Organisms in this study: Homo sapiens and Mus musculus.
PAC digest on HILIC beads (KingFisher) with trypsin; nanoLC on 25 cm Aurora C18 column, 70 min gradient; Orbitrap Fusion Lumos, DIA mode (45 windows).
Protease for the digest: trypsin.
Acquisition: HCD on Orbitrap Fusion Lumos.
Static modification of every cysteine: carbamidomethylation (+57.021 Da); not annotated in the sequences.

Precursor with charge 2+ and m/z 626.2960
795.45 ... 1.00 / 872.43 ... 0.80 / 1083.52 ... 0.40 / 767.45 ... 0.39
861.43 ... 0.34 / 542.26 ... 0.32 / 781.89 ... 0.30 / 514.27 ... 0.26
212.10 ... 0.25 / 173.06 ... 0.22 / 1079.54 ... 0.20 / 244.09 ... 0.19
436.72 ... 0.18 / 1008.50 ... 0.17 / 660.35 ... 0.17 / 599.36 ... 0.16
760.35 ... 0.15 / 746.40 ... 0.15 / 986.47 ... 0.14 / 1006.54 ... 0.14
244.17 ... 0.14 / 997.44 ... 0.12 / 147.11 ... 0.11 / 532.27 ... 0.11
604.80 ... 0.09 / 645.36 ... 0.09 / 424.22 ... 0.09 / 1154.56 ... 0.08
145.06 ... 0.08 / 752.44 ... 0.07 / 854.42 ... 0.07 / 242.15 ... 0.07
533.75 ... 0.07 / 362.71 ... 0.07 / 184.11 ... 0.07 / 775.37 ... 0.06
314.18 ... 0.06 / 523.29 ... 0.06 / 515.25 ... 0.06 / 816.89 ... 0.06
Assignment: (carb)-EAFDTIQEQK
Certainty: 90%
Formula: C53H82N14O21
Explained intensity: 23%
Bond coverage: 7 of 9
Neutral mass: 1250.577 Da
Marked peaks: 861.43 [y_7]; 173.06 [b_1]; 1079.54 [y_9]; 244.09 [b_2]; 1008.50 [y_8]; 746.40 [y_6]; 147.11 [y_1]; 532.27 [y_4]; 645.36 [y_5]; 145.06 [a_1]; 515.25 [y_4-NH3]